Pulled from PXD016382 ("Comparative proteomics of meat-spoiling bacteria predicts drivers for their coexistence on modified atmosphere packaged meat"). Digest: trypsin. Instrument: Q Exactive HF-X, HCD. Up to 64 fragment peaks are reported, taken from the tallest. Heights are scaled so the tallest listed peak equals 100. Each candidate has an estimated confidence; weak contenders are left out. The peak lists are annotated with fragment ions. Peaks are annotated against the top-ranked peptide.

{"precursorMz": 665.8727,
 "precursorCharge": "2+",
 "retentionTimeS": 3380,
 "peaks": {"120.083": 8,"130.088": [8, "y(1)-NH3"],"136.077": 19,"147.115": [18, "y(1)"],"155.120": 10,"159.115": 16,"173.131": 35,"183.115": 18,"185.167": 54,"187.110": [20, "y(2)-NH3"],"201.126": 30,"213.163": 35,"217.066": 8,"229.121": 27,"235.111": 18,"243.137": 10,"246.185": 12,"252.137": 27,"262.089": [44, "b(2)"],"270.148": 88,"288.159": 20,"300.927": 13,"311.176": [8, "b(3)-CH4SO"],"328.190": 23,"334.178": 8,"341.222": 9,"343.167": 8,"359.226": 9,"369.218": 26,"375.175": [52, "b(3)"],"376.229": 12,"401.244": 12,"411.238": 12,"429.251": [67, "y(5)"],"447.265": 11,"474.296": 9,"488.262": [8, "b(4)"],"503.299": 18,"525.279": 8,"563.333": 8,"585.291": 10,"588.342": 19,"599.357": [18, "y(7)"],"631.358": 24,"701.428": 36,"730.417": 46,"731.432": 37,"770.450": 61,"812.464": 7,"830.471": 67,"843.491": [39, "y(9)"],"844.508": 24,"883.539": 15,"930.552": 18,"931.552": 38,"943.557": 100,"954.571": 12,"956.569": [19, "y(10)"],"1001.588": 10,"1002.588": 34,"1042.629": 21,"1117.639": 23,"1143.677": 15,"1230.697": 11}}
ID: M(ox)NLILMGLPGAGK
Estimated confidence: confident
Mods: oxidation on M1; Precursor mass error: +12.0 ppm; Cleavages seen: 6 of 12; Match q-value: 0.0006
Likely co-fragmented peptide: VSTVLELNDLVK, charge 2, m/z 665.39; its peaks: 246.185 (y(2)), 288.159 (b(3)), 474.296 (y(4)), 588.342 (y(5)), 701.428 (y(6)), 830.471 (y(7)), 943.557 (y(8)), 1042.629 (y(9)), 1143.677 (y(10))